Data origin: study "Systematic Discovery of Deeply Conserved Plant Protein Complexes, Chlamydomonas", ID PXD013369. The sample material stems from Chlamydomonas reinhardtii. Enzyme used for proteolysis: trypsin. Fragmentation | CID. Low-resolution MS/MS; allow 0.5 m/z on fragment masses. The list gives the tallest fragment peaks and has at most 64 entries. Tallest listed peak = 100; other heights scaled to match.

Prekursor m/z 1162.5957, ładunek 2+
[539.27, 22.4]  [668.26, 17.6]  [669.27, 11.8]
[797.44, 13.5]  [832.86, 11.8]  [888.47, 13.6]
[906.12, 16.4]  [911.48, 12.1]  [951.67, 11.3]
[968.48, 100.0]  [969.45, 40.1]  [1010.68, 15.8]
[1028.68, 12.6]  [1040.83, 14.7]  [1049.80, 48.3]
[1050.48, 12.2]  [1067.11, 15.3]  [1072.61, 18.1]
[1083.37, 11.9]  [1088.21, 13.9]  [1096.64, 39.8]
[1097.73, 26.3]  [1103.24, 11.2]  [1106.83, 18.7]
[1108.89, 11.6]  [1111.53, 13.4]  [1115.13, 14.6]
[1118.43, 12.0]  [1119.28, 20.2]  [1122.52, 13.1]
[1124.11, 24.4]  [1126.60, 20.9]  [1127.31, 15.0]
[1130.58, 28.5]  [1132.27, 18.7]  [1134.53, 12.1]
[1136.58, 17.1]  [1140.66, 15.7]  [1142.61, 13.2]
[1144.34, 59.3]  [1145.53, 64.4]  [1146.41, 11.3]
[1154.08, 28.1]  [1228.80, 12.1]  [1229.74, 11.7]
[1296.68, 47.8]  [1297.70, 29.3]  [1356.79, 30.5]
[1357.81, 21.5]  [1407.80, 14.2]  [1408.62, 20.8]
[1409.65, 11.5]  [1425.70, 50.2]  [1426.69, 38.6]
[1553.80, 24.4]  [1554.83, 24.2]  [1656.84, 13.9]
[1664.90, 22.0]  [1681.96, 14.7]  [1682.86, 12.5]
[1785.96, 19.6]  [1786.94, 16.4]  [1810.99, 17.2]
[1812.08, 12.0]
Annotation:
| m/z | ion |
|---|---|
| 539.27 | y4 |
| 668.26 | y5 |
| 797.44 | y6 |
| 906.12 | y15(2+) |
| 911.48 | y7 |
| 968.48 | y8 |
| 969.45 | y8 iso1 |
| 1010.68 | b9-H2O |
| 1028.68 | b9 |
| 1049.80 | y18(2+) |
| 1096.64 | y9 |
| 1097.73 | y9 iso1 |
| 1140.66 | b10-NH3 |
| 1228.80 | b11 |
| 1229.74 | b11 iso1 |
| 1296.68 | y11 |
| 1297.70 | y11 iso1 |
| 1356.79 | b12 |
| 1357.81 | b12 iso1 |
| 1425.70 | y12 |
| 1426.69 | y12 iso1 |
| 1553.80 | y13 |
| 1554.83 | y13 iso1 |
| 1656.84 | b15 |
| 1681.96 | y14 |
| 1682.86 | y14 iso1 |
| 1785.96 | b16 |
| 1786.94 | b16 iso1 |
| 1810.99 | y15 |
| 1812.08 | y15 iso1 |
Likeliest peptide: IISSIEQKEEAKGNEEHVQR [0.99]
PTMs: none; Formula: C97H162N30O36; Theoretical neutral mass: 2323.1768 Da; Share of listed intensity explained: 55%; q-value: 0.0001; Protein's organism: Chlamydomonas reinhardtii; Order not fixed by the main ion series: S3-I5, E10-A11, H17-R20